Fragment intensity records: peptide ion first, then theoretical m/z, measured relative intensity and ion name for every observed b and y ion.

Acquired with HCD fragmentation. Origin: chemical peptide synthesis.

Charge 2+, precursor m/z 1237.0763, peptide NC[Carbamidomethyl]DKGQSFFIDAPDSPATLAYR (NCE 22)
  175.12 120 y1
  390.11 60 b3
  409.22 120 y3
  518.20 120 b4
  703.28 100 b6
  791.44 60 y7
  878.47 650 y8
  937.38 120 b8
  1042.53 280 y19²⁺
  1084.45 130 b9
  1090.55 410 y10
  1100.04 120 y20²⁺
  1161.59 1000 y11
  1197.54 210 b10
  1276.62 240 y12
  1312.56 780 b11
  1383.60 320 b12
  1389.70 130 y13
  1536.77 140 y14
  1595.68 290 b14
  1955.95 60 y18

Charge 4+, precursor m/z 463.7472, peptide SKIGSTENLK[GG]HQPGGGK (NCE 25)
  147.11 30 y1
  204.13 30 y2
  208.12 200 y5²⁺
  216.13 520 b2
  261.16 50 y3
  272.15 30 y6²⁺
  287.66 10 b6²⁺
  318.18 120 y4
  329.22 160 b3
  340.68 140 y7²⁺
  345.86 70 y9³⁺
  352.18 80 b7²⁺
  383.88 160 y10³⁺
  386.24 60 b4
  409.21 70 b8²⁺
  415.23 830 y5
  426.89 30 y11³⁺
  437.23 40 b11³⁺
  460.57 100 y12³⁺
  461.75 590 y8²⁺
  465.75 20 b9²⁺
  473.27 80 b5
  479.92 200 b12³⁺
  489.58 90 y13³⁺
  508.59 220 y14³⁺
  518.29 340 y9²⁺
  543.29 70 y6
  546.28 620 y15³⁺
  569.29 30 b16³⁺
  574.32 200 b6
  575.31 1000 y10²⁺
  588.98 40 y16³⁺
  639.83 280 y11²⁺
  655.35 210 b11²⁺
  680.35 120 y7
  690.35 160 y12²⁺
  703.36 140 b7
  719.38 130 b12²⁺
  733.87 270 y13²⁺
  762.38 590 y14²⁺
  817.41 180 b8
  930.49 20 b9

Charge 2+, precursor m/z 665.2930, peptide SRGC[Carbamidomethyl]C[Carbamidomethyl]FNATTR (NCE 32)
  175.12 1000 y1
  244.14 280 b2
  276.17 180 y2
  301.16 90 b3
  377.21 150 y3
  448.25 130 y4
  461.19 100 b4
  562.29 290 y5
  621.22 80 b5
  709.36 240 y6
  768.29 110 b6
  869.39 390 y7
  882.33 280 b7
  953.37 250 b8
  1029.42 140 y8
  1054.42 170 b9
  1086.45 970 y9
  1155.47 260 b10

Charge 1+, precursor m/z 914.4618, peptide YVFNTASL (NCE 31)
  132.10 10 y1
  219.13 190 y2
  263.14 1000 b2
  290.17 60 y3
  391.22 70 y4
  410.21 230 b3
  505.26 70 y5
  524.25 140 b4
  625.30 220 b5
  652.33 50 y6
  696.34 60 b6

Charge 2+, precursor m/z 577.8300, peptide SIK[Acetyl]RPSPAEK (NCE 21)
  147.11 530 y1
  201.12 90 b2
  276.16 220 y2
  444.25 130 y4
  477.77 320 y8²⁺
  504.78 620 b9²⁺
  527.33 280 b4
  628.33 310 y6
  711.41 320 b6
  784.43 130 y7
  879.50 430 b8
  954.54 260 y8
  1008.55 1000 b9

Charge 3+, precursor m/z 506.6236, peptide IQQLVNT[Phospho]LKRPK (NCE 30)
  147.11 380 y1
  242.15 1000 b2
  244.17 470 y2
  321.23 90 y5²⁺
  370.21 180 b3
  400.27 250 y3
  468.75 200 y7²⁺
  483.29 60 b4
  518.29 500 y8²⁺
  528.36 250 y4
  574.83 730 y9²⁺
  582.36 140 b5
  638.86 550 y10²⁺
  641.45 140 y5
  702.89 220 y11²⁺
  936.50 70 y7
  1035.57 90 y8

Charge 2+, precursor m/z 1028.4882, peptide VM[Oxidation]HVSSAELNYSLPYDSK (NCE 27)
  147.11 10 y1
  234.14 200 y2
  247.11 40 b2
  349.17 70 y3
  384.17 250 b3
  483.24 290 b4
  570.27 80 b5
  600.30 20 y10²⁺
  609.29 1000 y5
  657.30 30 b6
  722.37 110 y6
  728.34 50 b7
  809.40 120 y7
  857.38 100 b8
  905.44 400 y16²⁺
  970.47 80 b9
  972.47 90 y8
  978.95 50 y17²⁺
  1084.51 50 b10
  1086.51 100 y9
  1199.59 80 y10
  1247.57 80 b11
  1328.64 70 y11
  1334.60 40 b12
  1399.67 70 y12
  1447.69 140 b13
  1486.71 90 y13
  1573.74 370 y14
  1672.81 90 y15
  1822.83 20 b16

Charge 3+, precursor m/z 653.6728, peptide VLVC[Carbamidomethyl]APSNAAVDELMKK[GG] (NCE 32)
  213.16 820 b2
  261.16 370 y1
  312.23 230 b3
  389.25 590 y2
  472.26 60 b4
  520.29 500 y3
  543.30 260 b5
  633.38 340 y4
  660.33 80 y11²⁺
  708.86 410 y12²⁺
  762.42 270 y5
  824.40 160 y14²⁺
  841.42 300 b8
  877.44 1000 y6
  912.46 240 b9
  976.51 480 y7
  983.50 130 b10
  1047.55 260 y8
  1118.59 100 y9
  1319.66 80 y11
  1416.72 250 y12

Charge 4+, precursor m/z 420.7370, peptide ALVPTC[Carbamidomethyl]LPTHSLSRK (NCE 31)
  147.11 130 y1
  185.13 530 b2
  284.20 180 b3
  309.18 30 y8³⁺
  364.21 400 y6²⁺
  390.25 20 y3
  414.74 170 y7²⁺
  463.26 1000 y8²⁺
  466.25 300 y12³⁺
  503.33 130 y4
  519.81 170 y9²⁺
  590.36 500 y5
  599.82 170 y10²⁺
  642.33 140 b6
  650.35 280 y11²⁺
  698.87 100 y12²⁺
  727.42 200 y6
  828.47 110 y7
  925.52 260 y8
  1038.61 30 y9